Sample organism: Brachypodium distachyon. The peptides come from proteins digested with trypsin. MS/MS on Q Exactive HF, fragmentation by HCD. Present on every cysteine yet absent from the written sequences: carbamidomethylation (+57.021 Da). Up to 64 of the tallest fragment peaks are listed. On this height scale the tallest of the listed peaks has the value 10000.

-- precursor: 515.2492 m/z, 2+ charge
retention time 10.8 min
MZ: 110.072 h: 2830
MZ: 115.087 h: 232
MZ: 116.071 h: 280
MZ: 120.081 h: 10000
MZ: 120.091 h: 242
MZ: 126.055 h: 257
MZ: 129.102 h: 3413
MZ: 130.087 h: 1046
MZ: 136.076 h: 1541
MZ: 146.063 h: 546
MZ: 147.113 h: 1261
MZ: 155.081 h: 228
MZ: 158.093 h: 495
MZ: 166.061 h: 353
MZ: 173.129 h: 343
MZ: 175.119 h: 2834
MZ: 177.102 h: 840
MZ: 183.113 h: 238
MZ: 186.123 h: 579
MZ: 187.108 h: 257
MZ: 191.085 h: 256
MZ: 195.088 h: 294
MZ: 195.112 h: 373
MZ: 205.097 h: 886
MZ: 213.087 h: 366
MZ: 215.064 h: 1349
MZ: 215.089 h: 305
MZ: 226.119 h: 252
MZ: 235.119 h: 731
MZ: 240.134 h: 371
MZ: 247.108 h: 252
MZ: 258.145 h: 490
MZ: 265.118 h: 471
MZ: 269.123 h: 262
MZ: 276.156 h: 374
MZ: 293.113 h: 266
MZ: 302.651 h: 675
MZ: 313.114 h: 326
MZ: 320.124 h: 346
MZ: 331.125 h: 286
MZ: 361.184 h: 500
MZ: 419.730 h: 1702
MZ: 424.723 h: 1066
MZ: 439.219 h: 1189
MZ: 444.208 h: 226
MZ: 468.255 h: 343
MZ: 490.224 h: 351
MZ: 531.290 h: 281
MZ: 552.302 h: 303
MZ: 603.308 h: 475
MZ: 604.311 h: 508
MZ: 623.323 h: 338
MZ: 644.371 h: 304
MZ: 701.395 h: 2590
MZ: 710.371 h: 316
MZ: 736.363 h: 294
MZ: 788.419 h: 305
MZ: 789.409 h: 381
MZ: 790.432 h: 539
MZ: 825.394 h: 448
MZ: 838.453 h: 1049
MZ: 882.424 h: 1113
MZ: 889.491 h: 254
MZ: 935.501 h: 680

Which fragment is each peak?
y1 (147.11), y2 (276.16), y3 (439.22), y4 (552.30), y6 (710.37), y7 (825.39), y8 (882.42), b2 (205.10), b3 (320.12), y1-H2O (129.10), y1-NH3 (130.09), y2-H2O (258.15), a2 (177.10), internal GDSA (331.13), imm. F (120.08), imm. Y (136.08)

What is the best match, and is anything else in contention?
#1 FGDSAIYEK (0.99)

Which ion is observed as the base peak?
m/z 120.081 is assigned as imm. F, that is, the immonium ion of phenylalanine.